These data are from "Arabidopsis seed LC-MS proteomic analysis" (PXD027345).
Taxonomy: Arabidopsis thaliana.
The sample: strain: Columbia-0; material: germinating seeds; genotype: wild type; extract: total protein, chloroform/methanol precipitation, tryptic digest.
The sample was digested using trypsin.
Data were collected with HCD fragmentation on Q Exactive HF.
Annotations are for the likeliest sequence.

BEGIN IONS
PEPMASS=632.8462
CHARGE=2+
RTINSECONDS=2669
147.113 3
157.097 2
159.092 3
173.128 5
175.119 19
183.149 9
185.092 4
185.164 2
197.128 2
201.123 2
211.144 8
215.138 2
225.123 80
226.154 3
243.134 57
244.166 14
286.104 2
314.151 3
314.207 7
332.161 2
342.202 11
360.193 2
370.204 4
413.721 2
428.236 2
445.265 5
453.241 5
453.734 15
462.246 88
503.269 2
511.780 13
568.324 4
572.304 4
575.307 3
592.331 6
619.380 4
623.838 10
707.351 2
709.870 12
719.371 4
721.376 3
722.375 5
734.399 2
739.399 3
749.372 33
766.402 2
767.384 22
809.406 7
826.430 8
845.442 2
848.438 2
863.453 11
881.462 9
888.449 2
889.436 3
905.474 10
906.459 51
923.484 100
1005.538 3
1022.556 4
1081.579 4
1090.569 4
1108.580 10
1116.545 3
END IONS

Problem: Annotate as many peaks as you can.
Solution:
mz,ion
175.119,y1+
445.265,y4+
592.331,y5+
739.399,y6+
370.204,y6++
826.430,y7+
413.721,y7++
923.484,y8+
462.246,y8++
1022.556,y9+
511.780,y9++
568.324,y10++
243.134,b2+
342.202,b3+
1090.569,b10+
428.236,y4-NH3+
575.307,y5-NH3+
722.375,y6-NH3+
809.406,y7-NH3+
905.474,y8-H2O+
906.459,y8-NH3+
453.241,y8-H2O++
453.734,y8-NH3++
503.269,y9-NH3++
225.123,b2-H2O+
215.138,a2+
314.207,a3+
623.838,parent-H2O++
157.097,int. PS-CO
185.092,int. PS
197.128,int. VP
314.151,int. PSF-H2O
332.161,int. PSF

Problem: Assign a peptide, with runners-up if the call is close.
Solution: [Acetyl]-SLVPSFFGGRR (0.99)

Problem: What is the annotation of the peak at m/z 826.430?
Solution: The peak at m/z 826.430 is the ion y7+, which here means the last 7 residues (SFFGGRR), charge 1+.